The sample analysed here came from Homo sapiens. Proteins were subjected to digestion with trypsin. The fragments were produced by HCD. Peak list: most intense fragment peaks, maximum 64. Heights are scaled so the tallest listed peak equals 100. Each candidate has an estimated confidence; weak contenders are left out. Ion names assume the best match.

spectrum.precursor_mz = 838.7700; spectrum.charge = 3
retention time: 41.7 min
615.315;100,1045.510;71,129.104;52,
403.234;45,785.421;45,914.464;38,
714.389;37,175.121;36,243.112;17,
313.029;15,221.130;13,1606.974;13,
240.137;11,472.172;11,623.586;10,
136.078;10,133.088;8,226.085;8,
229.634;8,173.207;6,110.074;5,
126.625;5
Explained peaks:
m/z 175.121: y1
m/z 229.634: b4^2+
m/z 403.234: y3
m/z 615.315: y5
m/z 714.389: y6
m/z 785.421: y7
m/z 914.464: y8
m/z 1045.510: y9
Interpretation: KTLDNVAIVEEEKMEAVPDVER
Chance of being right: 0.90
Modified residues: none
Calculated monoisotopic mass: 2513.2683 Da
Error: +7.9 ppm
Cleavages seen: 8 of 21
Measured neutral mass: 2513.288 Da
Residues whose order the peaks leave open: K1-D4, N5-K13, P18-D19, V20-E21